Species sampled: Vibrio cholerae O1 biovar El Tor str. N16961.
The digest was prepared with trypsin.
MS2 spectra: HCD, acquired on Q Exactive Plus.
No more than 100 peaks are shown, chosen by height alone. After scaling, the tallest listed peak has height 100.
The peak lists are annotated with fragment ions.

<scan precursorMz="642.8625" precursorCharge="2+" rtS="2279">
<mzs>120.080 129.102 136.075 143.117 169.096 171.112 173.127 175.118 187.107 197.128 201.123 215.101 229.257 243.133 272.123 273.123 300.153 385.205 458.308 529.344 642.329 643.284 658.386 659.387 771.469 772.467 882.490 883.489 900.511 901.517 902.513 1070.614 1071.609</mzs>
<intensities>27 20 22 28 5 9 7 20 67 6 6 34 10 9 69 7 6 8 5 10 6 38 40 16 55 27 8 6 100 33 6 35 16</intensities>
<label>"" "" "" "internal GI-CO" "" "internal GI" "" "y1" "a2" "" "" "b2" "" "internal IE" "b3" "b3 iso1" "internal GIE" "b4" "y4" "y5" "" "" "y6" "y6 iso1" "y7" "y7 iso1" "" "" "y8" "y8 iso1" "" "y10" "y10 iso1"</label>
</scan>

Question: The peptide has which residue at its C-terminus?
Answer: R, arginine.

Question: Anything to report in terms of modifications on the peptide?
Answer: Negative.

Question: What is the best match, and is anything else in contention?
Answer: DVGIEIEAIAVR (0.99)